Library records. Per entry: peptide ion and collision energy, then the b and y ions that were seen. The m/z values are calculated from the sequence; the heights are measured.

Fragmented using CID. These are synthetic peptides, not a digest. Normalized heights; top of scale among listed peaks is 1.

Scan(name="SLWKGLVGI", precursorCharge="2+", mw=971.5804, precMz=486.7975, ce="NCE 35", MZ=np.array([189.123,201.123,258.152,286.663,288.192,343.205,386.739,387.203,392.739,401.276,421.250,443.281,458.297,515.298,572.319,586.392,685.403,772.472,784.472,841.493,885.556]), i=np.array([0.21,0.27,0.01,0.01,0.10,0.01,0.24,0.24,0.01,0.01,0.10,0.02,0.24,0.04,0.01,0.13,0.16,1.00,0.48,0.14,0.01]), annotation=["y2","b2","b4++","b5++","y3","b6++","y7++","b3","b7++","y4","b8++","y8++","y5","b4","b5","y6","b6","y7","b7","b8","y8"])

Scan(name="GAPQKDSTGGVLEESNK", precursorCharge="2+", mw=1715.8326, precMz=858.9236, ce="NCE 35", MZ=np.array([261.156,348.188,354.177,393.193,438.227,450.215,477.230,482.272,517.262,556.291,597.299,606.273,682.339,684.331,685.333,719.357,728.849,746.368,785.871,794.894,818.425,830.413,842.400,875.447,899.422,932.468,998.490,1033.516,1111.574,1120.548,1235.575,1240.617,1363.670,1369.659,1456.691,1491.729,1570.734,1588.781]), i=np.array([0.01,0.02,0.04,0.01,0.01,0.01,0.05,0.01,0.01,0.01,0.04,0.05,0.05,0.02,0.01,0.08,0.01,0.01,0.11,1.00,0.02,0.02,0.02,0.03,0.01,0.07,0.04,0.04,0.04,0.12,0.15,0.06,0.05,0.04,0.01,0.01,0.01,0.01]), annotation=["y2","y3","b4","b8++","y8++","b10++","y4","b5","y10++","b12++","b6","y5","y13++","b7","b14++","y6","b15++","y14++","b16++","y15++","y7","y16++","b9","y8","b10","y9","b11","y10","b12","y11","y12","b13","y13","b14","b15","y14","b16","y15"])

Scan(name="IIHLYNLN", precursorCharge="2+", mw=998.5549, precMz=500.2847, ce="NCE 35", MZ=np.array([227.175,239.163,246.145,320.694,360.188,364.234,377.716,387.201,434.258,477.318,523.251,636.335,640.382,754.425,773.394,867.509,886.478]), i=np.array([0.01,0.01,0.07,0.01,0.05,0.05,0.02,0.01,0.15,0.11,0.04,0.04,0.12,0.19,0.03,1.00,0.01]), annotation=["b2","b4++","y2","b5++","y3","b3","b6++","y6++","b7++","b4","y4","y5","b5","b6","y6","b7","y7"])

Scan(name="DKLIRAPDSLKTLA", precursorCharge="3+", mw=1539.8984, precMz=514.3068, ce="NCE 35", MZ=np.array([203.139,244.129,273.186,304.187,313.703,349.221,357.213,397.748,422.742,432.282,455.261,458.261,470.297,536.311,545.366,555.319,592.854,619.367,626.398,632.398,649.396,669.891,697.436,713.443,726.433,747.425,794.488,844.477,909.515,915.515,996.547,1071.616,1109.631]), i=np.array([0.03,0.12,0.01,0.02,0.01,0.01,0.13,0.03,0.03,0.03,0.18,0.02,0.34,0.12,0.01,0.04,0.58,0.28,0.02,0.11,1.00,0.07,0.02,0.01,0.06,0.01,0.01,0.02,0.01,0.01,0.01,0.01,0.02]), annotation=["y2","b2","y5++","y3","b5++","b6++","b3","b7++","y8++","y4","b8++","y9++","b4","y10++","y5","b10++","y11++","b11++","b5","y6","y12++","b12++","b6","y13++","b13++","y7","b7","y8","b8","y9","b9","y10","b10"])